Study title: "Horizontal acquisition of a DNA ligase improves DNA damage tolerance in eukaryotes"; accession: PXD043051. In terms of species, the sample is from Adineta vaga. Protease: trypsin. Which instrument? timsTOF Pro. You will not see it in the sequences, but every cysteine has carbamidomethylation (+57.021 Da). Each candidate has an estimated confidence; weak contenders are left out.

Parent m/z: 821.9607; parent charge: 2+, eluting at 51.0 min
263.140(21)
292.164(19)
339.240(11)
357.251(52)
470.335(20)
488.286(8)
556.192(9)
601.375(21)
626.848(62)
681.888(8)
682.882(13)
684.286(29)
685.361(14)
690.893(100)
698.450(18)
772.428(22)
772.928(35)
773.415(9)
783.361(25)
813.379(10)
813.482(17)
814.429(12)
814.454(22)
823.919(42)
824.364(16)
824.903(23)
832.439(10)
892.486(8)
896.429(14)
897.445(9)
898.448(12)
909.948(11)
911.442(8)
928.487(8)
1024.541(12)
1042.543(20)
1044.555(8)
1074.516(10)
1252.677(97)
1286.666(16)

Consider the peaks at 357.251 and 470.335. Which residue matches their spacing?
Peak-to-peak difference 113.084; matches leucine or isoleucine (L/I), residue mass 113.084.

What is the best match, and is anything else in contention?
VYKPLNDDEVLPLK (confidence 99%)

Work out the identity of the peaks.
[(263.14, "b2"), (339.24, "y3-H2O"), (357.25, "y3"), (470.34, "y4"), (488.29, "b4"), (601.38, "b5"), (626.85, "y11(2+)"), (681.89, "y12-H2O(2+)"), (684.29, "internal PLNDDE"), (690.89, "y12(2+)"), (698.45, "y6"), (772.43, "y13(2+)"), (772.93, "y13(2+) isotope"), (813.48, "y7"), (928.49, "y8"), (1024.54, "y9-H2O"), (1042.54, "y9"), (1074.52, "b9"), (1252.68, "y11"), (1286.67, "b11")]

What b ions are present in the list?
b2, b4, b5, b9 and b11.

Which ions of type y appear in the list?
y3, y4, y6, y7, y8, y9, y11, y12 and y13.